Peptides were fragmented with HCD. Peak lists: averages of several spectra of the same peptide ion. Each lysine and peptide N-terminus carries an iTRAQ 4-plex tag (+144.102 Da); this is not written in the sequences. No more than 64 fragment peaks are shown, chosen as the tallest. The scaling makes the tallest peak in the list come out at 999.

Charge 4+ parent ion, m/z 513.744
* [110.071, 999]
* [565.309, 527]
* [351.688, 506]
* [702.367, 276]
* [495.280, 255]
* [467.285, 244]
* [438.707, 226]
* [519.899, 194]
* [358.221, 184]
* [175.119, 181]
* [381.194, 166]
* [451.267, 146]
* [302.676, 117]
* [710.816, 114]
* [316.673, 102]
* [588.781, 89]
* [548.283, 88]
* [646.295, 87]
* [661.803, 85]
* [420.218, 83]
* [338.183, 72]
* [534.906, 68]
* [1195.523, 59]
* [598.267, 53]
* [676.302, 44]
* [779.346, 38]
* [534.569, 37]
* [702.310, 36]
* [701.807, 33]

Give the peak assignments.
[(110.071, "Imm-H"), (175.119, "y1"), (316.673, "b4²⁺"), (338.183, "y2"), (351.688, "y5²⁺"), (358.221, "b2"), (381.194, "b5²⁺"), (420.218, "y6²⁺"), (438.707, "b6²⁺"), (451.267, "y3"), (467.285, "a3"), (495.280, "b3"), (519.899, "y12³⁺"), (534.569, "b12³⁺"), (534.906, "b12³⁺ 13C"), (548.283, "y4-NH3"), (565.309, "y4"), (588.781, "y9²⁺"), (598.267, "b9-H2O²⁺"), (646.295, "y10²⁺"), (701.807, "y11-H2O²⁺"), (702.310, "y11-H2O²⁺ 13C"), (702.367, "y5"), (710.816, "y11²⁺"), (779.346, "y12²⁺"), (1195.523, "b9-H2O")]

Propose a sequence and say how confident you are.
NVHHEDYSSHHNIYR (very high, 99%)

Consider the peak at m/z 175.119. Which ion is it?
m/z 175.119 = y1; the last residue (R), charge 1+.

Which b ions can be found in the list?
b2, b3, b4, b5, b6 and b12.